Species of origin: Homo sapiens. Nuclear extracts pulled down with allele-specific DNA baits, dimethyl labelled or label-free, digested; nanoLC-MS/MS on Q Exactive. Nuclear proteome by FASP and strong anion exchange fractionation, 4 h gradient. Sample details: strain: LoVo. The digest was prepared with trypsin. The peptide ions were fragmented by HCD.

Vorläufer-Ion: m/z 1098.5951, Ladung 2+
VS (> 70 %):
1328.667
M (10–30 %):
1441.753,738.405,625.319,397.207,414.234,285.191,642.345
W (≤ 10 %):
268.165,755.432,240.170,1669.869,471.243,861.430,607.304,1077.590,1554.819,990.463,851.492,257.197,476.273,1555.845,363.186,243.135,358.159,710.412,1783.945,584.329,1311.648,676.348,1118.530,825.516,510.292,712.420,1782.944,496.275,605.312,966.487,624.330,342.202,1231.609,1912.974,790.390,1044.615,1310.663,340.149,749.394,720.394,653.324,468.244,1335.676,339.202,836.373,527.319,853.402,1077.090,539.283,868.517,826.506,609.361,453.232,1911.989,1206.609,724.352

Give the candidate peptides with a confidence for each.
- [+43.0058]-KLELDILPLQEANAELSEK 99%

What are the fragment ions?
[(1328.667, "y12"), (1441.753, "y13"), (738.405, "b6-NH3"), (625.319, "b5-NH3"), (397.207, "b3-NH3"), (414.234, "b3"), (285.191, "b2"), (642.345, "b5"), (268.165, "b2-NH3"), (755.432, "b6"), (1669.869, "y15"), (471.243, "LELD internal"), (861.430, "y8"), (607.304, "y11-H2O^2"), (1554.819, "y14"), (990.463, "y9"), (851.492, "b7-NH3"), (257.197, "a2"), (476.273, "y4"), (363.186, "y3"), (243.135, "LE internal"), (358.159, "ELD internal"), (1783.945, "y16 M+1"), (1311.648, "y12-NH3"), (676.348, "y6"), (1118.530, "y10"), (510.292, "b4-NH3"), (1782.944, "y16"), (605.312, "y5"), (624.330, "b5-H2O"), (342.202, "LDI internal"), (1231.609, "y11"), (790.390, "y7"), (1310.663, "y12-H2O"), (340.149, "ELD-H2O internal"), (653.324, "PLQEAN internal"), (468.244, "PLQE internal"), (339.202, "PLQ internal"), (527.319, "b4"), (539.283, "PLQEA internal"), (868.517, "b7"), (1911.989, "y17")]

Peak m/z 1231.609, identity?
At m/z 1231.609 the ion is y11, which denotes the last 11 residues (LQEANAELSEK), charge 1+.

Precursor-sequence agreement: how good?
The theoretical value, m/z 1098.5915, yields a relative error of +3.2 ppm.